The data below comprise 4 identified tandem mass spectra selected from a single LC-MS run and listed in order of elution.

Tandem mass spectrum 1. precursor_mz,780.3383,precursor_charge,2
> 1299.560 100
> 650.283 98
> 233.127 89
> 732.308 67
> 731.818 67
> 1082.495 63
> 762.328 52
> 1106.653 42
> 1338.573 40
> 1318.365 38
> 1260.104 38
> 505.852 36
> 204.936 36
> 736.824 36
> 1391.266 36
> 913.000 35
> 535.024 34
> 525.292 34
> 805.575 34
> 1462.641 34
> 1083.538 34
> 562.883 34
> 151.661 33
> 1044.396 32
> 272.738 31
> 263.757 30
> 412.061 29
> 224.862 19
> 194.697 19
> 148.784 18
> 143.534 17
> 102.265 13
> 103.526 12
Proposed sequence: PYGC(cam)GEC(cam)QKAFSR
Confidence: probable
Modified residues: carbamidomethylation on C4 and carbamidomethylation on C7; Residues whose order the peaks leave open: G3-C4, G5-R13
Annotated peaks:
> 1299.560 100 (y11)
> 650.283 98 (y11 2+)
> 233.127 89 (a2)
> 732.308 67 (?)
> 731.818 67 (y12 2+)
> 1082.495 63 (y9)
> 762.328 52 (?)
> 1106.653 42 (?)
> 1338.573 40 (?)
> 1318.365 38 (?)
> 1260.104 38 (?)
> 505.852 36 (?)
> 204.936 36 (?)
> 736.824 36 (?)
> 1391.266 36 (?)
> 913.000 35 (?)
> 535.024 34 (?)
> 525.292 34 (?)
> 805.575 34 (?)
> 1462.641 34 (y12)
> 1083.538 34 (?)
> 562.883 34 (?)
> 151.661 33 (?)
> 1044.396 32 (?)
> 272.738 31 (?)
> 263.757 30 (?)
> 412.061 29 (?)
> 224.862 19 (?)
> 194.697 19 (?)
> 148.784 18 (?)
> 143.534 17 (?)
> 102.265 13 (?)
> 103.526 12 (?)

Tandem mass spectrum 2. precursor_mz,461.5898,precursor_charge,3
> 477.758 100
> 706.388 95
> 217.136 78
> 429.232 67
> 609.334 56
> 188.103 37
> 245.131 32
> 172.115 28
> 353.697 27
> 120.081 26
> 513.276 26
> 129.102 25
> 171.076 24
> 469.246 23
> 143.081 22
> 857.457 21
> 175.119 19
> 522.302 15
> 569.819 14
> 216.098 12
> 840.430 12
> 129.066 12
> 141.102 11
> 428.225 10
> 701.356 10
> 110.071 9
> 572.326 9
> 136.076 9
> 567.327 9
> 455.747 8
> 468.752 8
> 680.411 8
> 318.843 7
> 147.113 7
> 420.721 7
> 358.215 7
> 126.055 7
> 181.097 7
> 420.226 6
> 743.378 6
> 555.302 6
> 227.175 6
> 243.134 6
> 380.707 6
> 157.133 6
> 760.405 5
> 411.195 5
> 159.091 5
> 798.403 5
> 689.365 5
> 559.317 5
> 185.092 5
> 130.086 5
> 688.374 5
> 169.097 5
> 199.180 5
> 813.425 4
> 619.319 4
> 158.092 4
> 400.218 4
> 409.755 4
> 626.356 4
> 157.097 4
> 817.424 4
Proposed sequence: MLLAPPSTPSRGR
Confidence: secure
Modified residues: none; Residues whose order the peaks leave open: S7-T8, P9-G12
Annotated peaks:
> 477.758 100 (y9 2+)
> 706.388 95 (?)
> 217.136 78 (a2)
> 429.232 67 (y8 2+)
> 609.334 56 (?)
> 188.103 37 (?)
> 245.131 32 (b2)
> 172.115 28 (?)
> 353.697 27 (?)
> 120.081 26 (?)
> 513.276 26 (y10 2+)
> 129.102 25 (?)
> 171.076 24 (?)
> 469.246 23 (y9-NH3 2+)
> 143.081 22 (?)
> 857.457 21 (y8)
> 175.119 19 (y1)
> 522.302 15 (?)
> 569.819 14 (y11 2+)
> 216.098 12 (?)
> 840.430 12 (y8-NH3)
> 129.066 12 (?)
> 141.102 11 (int AP-CO)
> 428.225 10 (?)
> 701.356 10 (?)
> 110.071 9 (?)
> 572.326 9 (y5)
> 136.076 9 (?)
> 567.327 9 (?)
> 455.747 8 (?)
> 468.752 8 (y9-H2O 2+)
> 680.411 8 (?)
> 318.843 7 (?)
> 147.113 7 (?)
> 420.721 7 (y8-NH3 2+)
> 358.215 7 (b3)
> 126.055 7 (?)
> 181.097 7 (?)
> 420.226 6 (y8-H2O 2+)
> 743.378 6 (y7-NH3)
> 555.302 6 (y5-NH3)
> 227.175 6 (int LL)
> 243.134 6 (?)
> 380.707 6 (y7 2+)
> 157.133 6 (?)
> 760.405 5 (y7)
> 411.195 5 (?)
> 159.091 5 (?)
> 798.403 5 (?)
> 689.365 5 (?)
> 559.317 5 (?)
> 185.092 5 (int PS)
> 130.086 5 (?)
> 688.374 5 (?)
> 169.097 5 (int AP)
> 199.180 5 (int LL-CO)
> 813.425 4 (?)
> 619.319 4 (?)
> 158.092 4 (y1-NH3)
> 400.218 4 (?)
> 409.755 4 (?)
> 626.356 4 (y12 2+)
> 157.097 4 (int PS-CO)
> 817.424 4 (?)

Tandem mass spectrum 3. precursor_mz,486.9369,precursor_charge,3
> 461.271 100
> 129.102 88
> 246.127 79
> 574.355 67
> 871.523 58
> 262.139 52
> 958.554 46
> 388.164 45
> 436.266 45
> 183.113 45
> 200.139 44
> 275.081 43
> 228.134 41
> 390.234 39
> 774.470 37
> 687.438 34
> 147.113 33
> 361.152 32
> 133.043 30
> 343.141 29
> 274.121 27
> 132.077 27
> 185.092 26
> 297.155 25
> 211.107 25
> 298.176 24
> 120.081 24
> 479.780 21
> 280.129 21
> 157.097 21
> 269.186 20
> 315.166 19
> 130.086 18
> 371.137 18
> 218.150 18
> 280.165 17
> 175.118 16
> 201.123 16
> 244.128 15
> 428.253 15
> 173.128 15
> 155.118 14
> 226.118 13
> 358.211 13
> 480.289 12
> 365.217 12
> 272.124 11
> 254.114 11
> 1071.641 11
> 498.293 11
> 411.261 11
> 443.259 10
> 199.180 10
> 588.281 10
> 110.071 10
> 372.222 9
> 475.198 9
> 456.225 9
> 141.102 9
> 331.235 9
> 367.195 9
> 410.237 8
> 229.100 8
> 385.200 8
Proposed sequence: LNC(cam)LSPSLIAKDK
Confidence: secure
Modified residues: carbamidomethylation on C3; Residues whose order the peaks leave open: L1-N2
Annotated peaks:
> 461.271 100 (y4)
> 129.102 88 (y1-H2O)
> 246.127 79 (int C(cam)L-CO)
> 574.355 67 (y5)
> 871.523 58 (y8)
> 262.139 52 (y2)
> 958.554 46 (y9)
> 388.164 45 (b3)
> 436.266 45 (y8 2+)
> 183.113 45 (int LS-H2O)
> 200.139 44 (a2)
> 275.081 43 (int NC(cam))
> 228.134 41 (b2)
> 390.234 39 (y3)
> 774.470 37 (y7)
> 687.438 34 (y6)
> 147.113 33 (y1)
> 361.152 32 (int C(cam)LS)
> 133.043 30 (imm(C(cam)))
> 343.141 29 (int C(cam)LS-H2O)
> 274.121 27 (int C(cam)L)
> 132.077 27 (?)
> 185.092 26 (int SP)
> 297.155 25 (?)
> 211.107 25 (b2-NH3)
> 298.176 24 (int LSP)
> 120.081 24 (?)
> 479.780 21 (y9 2+)
> 280.129 21 (?)
> 157.097 21 (int SP-CO)
> 269.186 20 (?)
> 315.166 19 (int AKD)
> 130.086 18 (y1-NH3)
> 371.137 18 (b3-NH3)
> 218.150 18 (?)
> 280.165 17 (int LSP-H2O)
> 175.118 16 (?)
> 201.123 16 (int LS)
> 244.128 15 (y2-H2O)
> 428.253 15 (int IAKD)
> 173.128 15 (int LS-CO)
> 155.118 14 (?)
> 226.118 13 (?)
> 358.211 13 (?)
> 480.289 12 (?)
> 365.217 12 (?)
> 272.124 11 (int SPS)
> 254.114 11 (int SPS-H2O)
> 1071.641 11 (y10)
> 498.293 11 (?)
> 411.261 11 (int PSLI)
> 443.259 10 (y4-H2O)
> 199.180 10 (?)
> 588.281 10 (b5)
> 110.071 10 (?)
> 372.222 9 (y3-H2O)
> 475.198 9 (int NC(cam)LS)
> 456.225 9 (?)
> 141.102 9 (?)
> 331.235 9 (?)
> 367.195 9 (?)
> 410.237 8 (?)
> 229.100 8 (?)
> 385.200 8 (?)

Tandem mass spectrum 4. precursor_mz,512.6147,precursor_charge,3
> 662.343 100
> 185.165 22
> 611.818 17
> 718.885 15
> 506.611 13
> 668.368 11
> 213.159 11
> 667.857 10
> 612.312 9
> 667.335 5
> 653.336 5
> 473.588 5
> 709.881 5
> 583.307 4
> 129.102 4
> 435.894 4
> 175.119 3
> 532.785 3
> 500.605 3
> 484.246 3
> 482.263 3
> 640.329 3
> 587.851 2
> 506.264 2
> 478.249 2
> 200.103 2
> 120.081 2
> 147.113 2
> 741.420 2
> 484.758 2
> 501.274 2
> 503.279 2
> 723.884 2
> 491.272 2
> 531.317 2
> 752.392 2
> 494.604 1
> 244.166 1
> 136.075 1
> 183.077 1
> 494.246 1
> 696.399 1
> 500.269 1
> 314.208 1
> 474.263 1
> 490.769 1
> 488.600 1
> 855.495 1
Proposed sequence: VLTGTTYSPWRVR
Confidence: secure
Modified residues: none; Residues whose order the peaks leave open: Y7-V12
Annotated peaks:
> 662.343 100 (y11 2+)
> 185.165 22 (a2)
> 611.818 17 (y10 2+)
> 718.885 15 (y12 2+)
> 506.611 13 (precursor-H2O 3+)
> 668.368 11 (?)
> 213.159 11 (b2)
> 667.857 10 (?)
> 612.312 9 (?)
> 667.335 5 (?)
> 653.336 5 (y11-H2O 2+)
> 473.588 5 (?)
> 709.881 5 (y12-H2O 2+)
> 583.307 4 (y9 2+)
> 129.102 4 (?)
> 435.894 4 (?)
> 175.119 3 (y1)
> 532.785 3 (y8 2+)
> 500.605 3 (?)
> 484.246 3 (?)
> 482.263 3 (y7 2+)
> 640.329 3 (?)
> 587.851 2 (?)
> 506.264 2 (?)
> 478.249 2 (?)
> 200.103 2 (?)
> 120.081 2 (?)
> 147.113 2 (?)
> 741.420 2 (?)
> 484.758 2 (?)
> 501.274 2 (?)
> 503.279 2 (?)
> 723.884 2 (?)
> 491.272 2 (?)
> 531.317 2 (?)
> 752.392 2 (?)
> 494.604 1 (?)
> 244.166 1 (?)
> 136.075 1 (imm(Y))
> 183.077 1 (?)
> 494.246 1 (?)
> 696.399 1 (y5-NH3)
> 500.269 1 (?)
> 314.208 1 (b3)
> 474.263 1 (?)
> 490.769 1 (?)
> 488.600 1 (?)
> 855.495 1 (?)

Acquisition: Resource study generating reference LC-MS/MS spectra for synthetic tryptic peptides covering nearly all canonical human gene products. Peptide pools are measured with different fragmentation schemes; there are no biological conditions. Recorded for this sample: run type: standard. Method used for fragmentation: HCD. These are synthetic peptides, not a digest.